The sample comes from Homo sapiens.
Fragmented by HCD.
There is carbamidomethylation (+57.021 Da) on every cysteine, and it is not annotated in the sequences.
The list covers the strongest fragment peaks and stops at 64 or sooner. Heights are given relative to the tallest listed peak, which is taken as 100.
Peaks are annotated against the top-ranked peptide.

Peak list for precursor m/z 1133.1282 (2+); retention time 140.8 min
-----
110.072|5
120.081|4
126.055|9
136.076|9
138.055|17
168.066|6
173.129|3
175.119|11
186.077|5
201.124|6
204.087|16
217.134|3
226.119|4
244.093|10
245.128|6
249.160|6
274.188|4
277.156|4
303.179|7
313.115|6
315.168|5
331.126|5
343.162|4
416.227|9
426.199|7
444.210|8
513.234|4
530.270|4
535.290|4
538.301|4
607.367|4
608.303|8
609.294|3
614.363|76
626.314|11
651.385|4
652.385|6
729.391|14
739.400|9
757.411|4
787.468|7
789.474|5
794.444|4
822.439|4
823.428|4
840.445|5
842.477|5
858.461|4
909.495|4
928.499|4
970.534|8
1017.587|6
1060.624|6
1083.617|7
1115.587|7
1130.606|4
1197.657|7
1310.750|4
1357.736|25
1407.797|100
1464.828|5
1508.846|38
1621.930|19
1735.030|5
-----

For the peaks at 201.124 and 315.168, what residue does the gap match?
For a gap of 114.044, the match is asparagine (N), with residue mass 114.043.

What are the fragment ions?
175.119 [y1], 303.179 [y2], 614.363 [y5], 729.391 [y6], 842.477 [y7], 970.534 [y8], 1083.617 [y9], 1197.657 [y10], 1310.750 [y11], 1407.797 [y12], 1508.846 [y13], 1621.930 [y14], 1735.030 [y15], 201.124 [b2], 315.168 [b3], 444.210 [b4], 757.411 [b7], 858.461 [b8], 426.199 [b4-H2O], 513.234 [b5-H2O], 626.314 [b6-H2O], 739.400 [b7-H2O], 840.445 [b8-H2O], 173.129 [a2], 244.093 [internal NQ[Deamidated]], 313.115 [internal NQ[Deamidated]S-H2O], 331.126 [internal NQ[Deamidated]S], 343.162 [internal VNQ[Deamidated]]

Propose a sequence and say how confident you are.
1. TVNQ[Deamidated]SLLTPLNLQIDPTIQR - 0.95

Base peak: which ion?
The m/z 1407.797 peak is y12, meaning the last 12 residues (PLNLQIDPTIQR), charge 1+.